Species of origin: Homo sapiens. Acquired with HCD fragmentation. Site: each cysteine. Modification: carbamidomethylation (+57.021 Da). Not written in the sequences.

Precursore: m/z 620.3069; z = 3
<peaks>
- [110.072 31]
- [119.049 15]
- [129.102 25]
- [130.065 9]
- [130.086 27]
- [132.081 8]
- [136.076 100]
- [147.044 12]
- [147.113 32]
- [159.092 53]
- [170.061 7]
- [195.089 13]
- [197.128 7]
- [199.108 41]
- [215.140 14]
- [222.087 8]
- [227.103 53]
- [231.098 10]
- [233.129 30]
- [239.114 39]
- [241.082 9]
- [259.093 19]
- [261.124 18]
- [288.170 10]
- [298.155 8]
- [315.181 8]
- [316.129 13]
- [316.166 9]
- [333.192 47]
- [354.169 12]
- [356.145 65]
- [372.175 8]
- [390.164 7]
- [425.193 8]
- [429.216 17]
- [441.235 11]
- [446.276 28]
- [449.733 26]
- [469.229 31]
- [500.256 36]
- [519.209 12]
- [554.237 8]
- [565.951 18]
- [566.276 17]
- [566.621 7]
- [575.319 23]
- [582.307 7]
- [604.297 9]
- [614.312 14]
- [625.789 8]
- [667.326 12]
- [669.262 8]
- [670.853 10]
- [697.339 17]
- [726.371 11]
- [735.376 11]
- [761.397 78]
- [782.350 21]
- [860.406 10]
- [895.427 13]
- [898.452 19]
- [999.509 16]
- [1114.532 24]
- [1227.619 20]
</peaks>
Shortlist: {"YPEEILDTHWELWK": 0.99}
PTMs: none
Elemental formula: C89H123N19O25
Calculated mass: 1857.8938 Da
Precursor error: +2.8 ppm
Bond coverage: 13 of 13
Source protein: Cathepsin K (CTSK, P43235)
Location: 17-30
Species: Homo sapiens
Observed mass: 1857.899 Da
Marked peaks: 147.113 (y1 +K), 333.192 (y2 +W), 446.276 (y3 +L), 575.319 (y4 +E), 761.397 (y5 +W), 898.452 (y6 +H), 449.733 (y6²⁺), 999.509 (y7 +T), 500.256 (y7²⁺), 1114.532 (y8 +D), 1227.619 (y9 +L), 614.312 (y9²⁺), 670.853 (y10²⁺ +I), 735.376 (y11²⁺ +E), 565.951 (y13³⁺ +PE), 261.124 (b2 +YP), 390.164 (b3 +E), 519.209 (b4 +E), 860.406 (b7 +ILD), 129.102 (y1-H2O), 130.086 (y1-NH3), 315.181 (y2-H2O), 316.166 (y2-NH3), 726.371 (y11-H2O²⁺), 233.129 (a2), 199.108 (internal PE-CO), 227.103 (internal PE), 231.098 (internal EE-CO), 239.114 (internal TH), 241.082 (internal EE-H2O), 259.093 (internal EE), 316.129 (internal WE), 354.169 (internal EEI-H2O), 356.145 (internal PEE), 372.175 (internal EEI), 425.193 (internal THW), 429.216 (internal WEL), 469.229 (internal PEEI), 554.237 (internal THWE), 566.276 (internal HWEL), 697.339 (internal PEEILD), 110.072 (H immonium), 136.076 (Y immonium), 159.092 (W immonium)